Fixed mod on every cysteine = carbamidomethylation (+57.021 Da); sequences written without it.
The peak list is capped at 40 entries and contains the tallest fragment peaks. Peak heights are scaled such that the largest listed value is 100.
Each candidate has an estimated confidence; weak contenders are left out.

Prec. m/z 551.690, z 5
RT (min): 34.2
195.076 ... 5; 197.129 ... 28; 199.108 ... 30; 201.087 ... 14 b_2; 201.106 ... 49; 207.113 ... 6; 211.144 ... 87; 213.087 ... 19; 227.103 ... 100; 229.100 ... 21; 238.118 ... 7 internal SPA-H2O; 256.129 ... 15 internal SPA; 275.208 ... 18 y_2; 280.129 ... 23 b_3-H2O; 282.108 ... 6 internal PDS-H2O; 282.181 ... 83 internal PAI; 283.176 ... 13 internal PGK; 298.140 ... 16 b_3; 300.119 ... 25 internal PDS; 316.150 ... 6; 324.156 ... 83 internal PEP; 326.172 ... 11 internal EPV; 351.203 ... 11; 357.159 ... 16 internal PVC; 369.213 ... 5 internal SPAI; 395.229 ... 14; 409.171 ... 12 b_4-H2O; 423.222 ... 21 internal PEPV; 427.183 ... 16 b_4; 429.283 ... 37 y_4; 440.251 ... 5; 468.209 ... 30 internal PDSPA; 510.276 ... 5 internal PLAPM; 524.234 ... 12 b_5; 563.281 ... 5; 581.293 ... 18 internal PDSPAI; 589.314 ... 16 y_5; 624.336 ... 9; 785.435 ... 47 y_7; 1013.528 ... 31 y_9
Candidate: EAPEPVPDSPAIVSAPLAPMPVCPGKK
Certainty: 0.90
Formula: C123H200N30O37S2

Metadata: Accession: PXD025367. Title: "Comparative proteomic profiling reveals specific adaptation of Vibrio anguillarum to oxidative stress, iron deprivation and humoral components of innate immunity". Conditions of this sample: organism: Vibrio anguillarum. Cleaved with trypsin. Acquisition details: instrument Q Exactive, fragmentation HCD.